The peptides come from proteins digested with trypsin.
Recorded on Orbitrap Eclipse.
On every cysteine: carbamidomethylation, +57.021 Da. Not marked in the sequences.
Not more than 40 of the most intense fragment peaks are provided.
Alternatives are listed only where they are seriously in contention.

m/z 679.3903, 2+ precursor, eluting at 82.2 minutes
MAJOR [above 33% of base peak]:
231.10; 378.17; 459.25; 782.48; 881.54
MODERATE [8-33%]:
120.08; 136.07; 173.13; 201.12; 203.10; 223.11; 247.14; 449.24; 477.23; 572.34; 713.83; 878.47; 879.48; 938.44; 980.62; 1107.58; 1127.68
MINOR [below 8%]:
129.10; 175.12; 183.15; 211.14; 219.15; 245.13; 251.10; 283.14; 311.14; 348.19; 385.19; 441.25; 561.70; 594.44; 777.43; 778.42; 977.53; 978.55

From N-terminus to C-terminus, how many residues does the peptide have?
12 residues.

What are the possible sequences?
TEFVVPILPSQK [high]

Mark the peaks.
120.08 = F immonium, 129.10 = y1-H2O, 183.15 = int. PI-CO, 203.10 = a2, 211.14 = int. PI, 219.15 = int. FV-CO, 231.10 = b2, 247.14 = int. FV, 378.17 = b3, 441.25 = y4-H2O, 449.24 = a4, 459.25 = y4, 477.23 = b4, 572.34 = y5, 782.48 = y7, 881.54 = y8, 980.62 = y9, 1127.68 = y10

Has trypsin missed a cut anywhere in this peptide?
No missed cleavages.

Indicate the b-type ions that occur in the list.
b2, b3 and b4.

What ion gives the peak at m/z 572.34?
Identity of m/z 572.34: y5 - the last 5 residues (LPSQK), charge 1+.